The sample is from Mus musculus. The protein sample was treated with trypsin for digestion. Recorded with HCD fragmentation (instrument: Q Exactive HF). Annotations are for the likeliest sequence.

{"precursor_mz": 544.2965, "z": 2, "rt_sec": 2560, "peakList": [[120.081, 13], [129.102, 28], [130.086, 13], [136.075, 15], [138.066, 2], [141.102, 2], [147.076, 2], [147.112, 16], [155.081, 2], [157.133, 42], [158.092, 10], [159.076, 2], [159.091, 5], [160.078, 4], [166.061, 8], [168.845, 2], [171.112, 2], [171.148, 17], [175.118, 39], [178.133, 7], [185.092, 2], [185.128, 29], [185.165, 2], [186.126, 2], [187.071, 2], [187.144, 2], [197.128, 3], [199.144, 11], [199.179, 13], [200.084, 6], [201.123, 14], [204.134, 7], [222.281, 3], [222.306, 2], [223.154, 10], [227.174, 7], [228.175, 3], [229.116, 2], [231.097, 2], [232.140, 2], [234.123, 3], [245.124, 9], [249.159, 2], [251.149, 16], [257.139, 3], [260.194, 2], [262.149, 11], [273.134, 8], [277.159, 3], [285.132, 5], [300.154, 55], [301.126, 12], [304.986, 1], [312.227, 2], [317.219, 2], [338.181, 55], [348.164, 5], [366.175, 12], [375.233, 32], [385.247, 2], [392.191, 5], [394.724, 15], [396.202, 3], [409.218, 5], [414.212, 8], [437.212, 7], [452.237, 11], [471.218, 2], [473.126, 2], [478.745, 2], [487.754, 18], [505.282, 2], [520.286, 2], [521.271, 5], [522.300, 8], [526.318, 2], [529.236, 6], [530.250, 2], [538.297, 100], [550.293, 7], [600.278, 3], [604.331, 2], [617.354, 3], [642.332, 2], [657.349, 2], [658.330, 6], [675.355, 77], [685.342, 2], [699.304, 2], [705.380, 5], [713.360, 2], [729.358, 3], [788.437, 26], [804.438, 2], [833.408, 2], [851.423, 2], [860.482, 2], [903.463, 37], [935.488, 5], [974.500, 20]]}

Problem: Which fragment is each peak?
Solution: 136.075 immonium Y; 157.133 a2; 158.092 y1-NH3; 159.076 internal-AD-CO; 175.118 y1; 185.128 b2; 187.071 internal-AD; 201.123 internal-LS; 223.154 internal-LH-CO; 229.116 internal-DL; 245.124 y2-NH3; 251.149 internal-LH; 262.149 y2; 273.134 internal-HY-CO; 300.154 b3; 301.126 internal-HY; 338.181 y5++; 366.175 internal-DLH; 375.233 y3; 394.724 y6++; 414.212 internal-LHY; 437.212 internal-ADLH; 452.237 y7++; 478.745 y8-H2O++; 487.754 y8++; 520.286 y4-H2O; 521.271 y4-NH3; 522.300 a5; 529.236 internal-DLHY; 538.297 y4; 550.293 b5; 657.349 y5-H2O; 658.330 y5-NH3; 675.355 y5; 713.360 b6; 788.437 y6; 903.463 y7; 974.500 y8

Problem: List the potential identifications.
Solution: LADLHYLSR
Posterior probability: 99%

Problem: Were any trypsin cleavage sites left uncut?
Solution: The peptide contains none.